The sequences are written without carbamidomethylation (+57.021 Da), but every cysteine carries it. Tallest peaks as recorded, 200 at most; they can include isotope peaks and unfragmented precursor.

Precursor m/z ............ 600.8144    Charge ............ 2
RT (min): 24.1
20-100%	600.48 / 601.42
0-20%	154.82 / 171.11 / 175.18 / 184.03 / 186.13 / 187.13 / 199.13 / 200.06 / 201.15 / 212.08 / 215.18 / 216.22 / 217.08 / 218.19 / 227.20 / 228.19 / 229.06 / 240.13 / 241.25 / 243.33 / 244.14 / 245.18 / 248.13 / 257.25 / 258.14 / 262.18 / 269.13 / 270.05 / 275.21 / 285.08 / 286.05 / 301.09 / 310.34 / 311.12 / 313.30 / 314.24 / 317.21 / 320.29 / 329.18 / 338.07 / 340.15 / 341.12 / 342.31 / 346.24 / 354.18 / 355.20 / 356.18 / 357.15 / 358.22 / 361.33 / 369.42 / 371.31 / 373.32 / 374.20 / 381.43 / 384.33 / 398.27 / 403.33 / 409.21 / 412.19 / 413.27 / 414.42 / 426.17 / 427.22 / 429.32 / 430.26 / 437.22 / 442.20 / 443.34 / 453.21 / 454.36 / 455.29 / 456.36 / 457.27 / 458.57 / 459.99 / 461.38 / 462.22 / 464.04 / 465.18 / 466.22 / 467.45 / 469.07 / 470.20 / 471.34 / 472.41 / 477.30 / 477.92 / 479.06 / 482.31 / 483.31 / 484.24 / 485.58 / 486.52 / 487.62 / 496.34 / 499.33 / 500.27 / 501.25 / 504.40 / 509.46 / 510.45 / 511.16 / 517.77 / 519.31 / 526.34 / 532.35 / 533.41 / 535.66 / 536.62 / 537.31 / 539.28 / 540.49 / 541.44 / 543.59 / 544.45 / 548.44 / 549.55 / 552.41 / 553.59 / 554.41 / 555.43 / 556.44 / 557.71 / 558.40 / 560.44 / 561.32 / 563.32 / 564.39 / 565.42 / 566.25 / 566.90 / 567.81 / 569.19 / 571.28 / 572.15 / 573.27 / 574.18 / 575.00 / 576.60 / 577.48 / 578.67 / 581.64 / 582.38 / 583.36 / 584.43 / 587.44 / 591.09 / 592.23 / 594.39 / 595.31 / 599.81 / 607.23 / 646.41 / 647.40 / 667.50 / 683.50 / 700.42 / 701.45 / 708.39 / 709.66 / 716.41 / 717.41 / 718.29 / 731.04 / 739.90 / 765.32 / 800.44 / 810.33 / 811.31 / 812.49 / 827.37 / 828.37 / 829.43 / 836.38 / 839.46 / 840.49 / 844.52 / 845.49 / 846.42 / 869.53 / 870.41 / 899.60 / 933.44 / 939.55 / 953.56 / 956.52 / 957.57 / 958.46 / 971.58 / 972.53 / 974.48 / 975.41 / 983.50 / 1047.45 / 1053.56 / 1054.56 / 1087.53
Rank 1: LLEQANADAQK (prob. 99%)
Elemental formula: C50H85N15O19
Precursor error: -0.3 ppm
Share of listed intensity explained: 10%
Bond coverage: 9 of 10
Peptide ends: one end was not made by the enzyme
Identified fragments: 275.21 y2+ +QK, 346.24 y3+ +A, 461.38 y4+ +D, 532.35 y5+ +A, 646.41 y6+ +N, 717.41 y7+ +A, 845.49 y8+ +Q, 974.48 y9+ +E, 1087.53 y10+ +L, 227.20 b2+ +LL, 356.18 b3+ +E, 555.43 b5+ +QA, 257.25 y2-H2O+, 537.31 b5-H2O+, 199.13 a2+, 533.41 y5+ M+1, 647.40 y6+ M+1, 718.29 y7+ M+1, 846.42 y8+ M+1, 975.41 y9+ M+1

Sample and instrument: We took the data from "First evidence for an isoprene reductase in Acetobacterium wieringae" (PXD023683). Sample conditions: organism: enrichment culture (Acetobacterium wieringae and Comamonas sp.); material: cells; medium: H2/bicarbonate minimal medium; treatment: isoprene; time: 10 days. Cleaved with trypsin. Instrument and fragmentation method: Orbitrap Fusion Lumos, HCD. Fragments were measured at unit resolution, so match them within 0.5 m/z.